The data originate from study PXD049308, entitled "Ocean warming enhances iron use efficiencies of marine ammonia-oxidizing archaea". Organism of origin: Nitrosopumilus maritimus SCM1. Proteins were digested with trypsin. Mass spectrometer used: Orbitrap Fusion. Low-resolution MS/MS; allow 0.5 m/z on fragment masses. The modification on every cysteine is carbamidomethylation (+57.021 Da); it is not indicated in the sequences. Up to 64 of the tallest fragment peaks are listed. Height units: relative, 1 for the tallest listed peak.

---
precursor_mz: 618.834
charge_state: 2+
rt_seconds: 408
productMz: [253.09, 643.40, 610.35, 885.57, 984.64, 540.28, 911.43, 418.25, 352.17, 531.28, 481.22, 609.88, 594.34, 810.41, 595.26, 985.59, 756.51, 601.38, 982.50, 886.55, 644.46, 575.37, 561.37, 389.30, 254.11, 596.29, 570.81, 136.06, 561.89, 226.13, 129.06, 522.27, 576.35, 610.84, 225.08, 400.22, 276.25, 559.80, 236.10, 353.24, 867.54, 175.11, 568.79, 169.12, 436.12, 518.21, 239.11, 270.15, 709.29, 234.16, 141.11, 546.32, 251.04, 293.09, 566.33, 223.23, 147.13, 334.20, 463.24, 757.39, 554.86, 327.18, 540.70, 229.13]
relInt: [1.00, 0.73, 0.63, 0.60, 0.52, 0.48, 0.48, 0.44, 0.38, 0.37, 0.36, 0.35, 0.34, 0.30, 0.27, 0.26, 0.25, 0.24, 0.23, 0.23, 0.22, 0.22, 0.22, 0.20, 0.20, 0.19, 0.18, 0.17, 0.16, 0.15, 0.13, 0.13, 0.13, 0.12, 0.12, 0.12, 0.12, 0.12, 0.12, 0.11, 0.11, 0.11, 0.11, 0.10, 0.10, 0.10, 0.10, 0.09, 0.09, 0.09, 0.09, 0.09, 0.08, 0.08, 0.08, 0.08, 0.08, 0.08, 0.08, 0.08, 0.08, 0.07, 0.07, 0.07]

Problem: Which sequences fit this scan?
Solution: DHVEIPKPSSK
ID confidence: secure, 99%
Runners-up: none close

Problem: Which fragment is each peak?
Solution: 147.13 is y_1; 234.16 is y_2; 418.25 is y_4; 546.32 is y_5; 643.40 is y_6; 756.51 is y_7; 885.57 is y_8; 984.64 is y_9; 561.37 is y_10(2+); 253.09 is b_2; 352.17 is b_3; 481.22 is b_4; 594.34 is b_5; 129.06 is y_1-H2O; 400.22 is y_4-H2O; 867.54 is y_8-H2O; 334.20 is b_3-H2O; 463.24 is b_4-H2O; 225.08 is a_2; 566.33 is a_5; 609.88 is precursor-H2O(2+); 353.24 is b_3 iso1; 644.46 is y_6 iso1; 757.39 is y_7 iso1; 886.55 is y_8 iso1; 985.59 is y_9 iso1

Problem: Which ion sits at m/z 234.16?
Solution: Assignment for m/z 234.16: y_2, i.e. the last 2 residues (SK), charge 1+.

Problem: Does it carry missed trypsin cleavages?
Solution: No missed cleavages.

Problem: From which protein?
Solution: Small ribosomal subunit protein eS27 (rps27e, A9A5Z8), residues 4 to 14.

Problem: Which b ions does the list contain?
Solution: b2, b3, b4 and b5.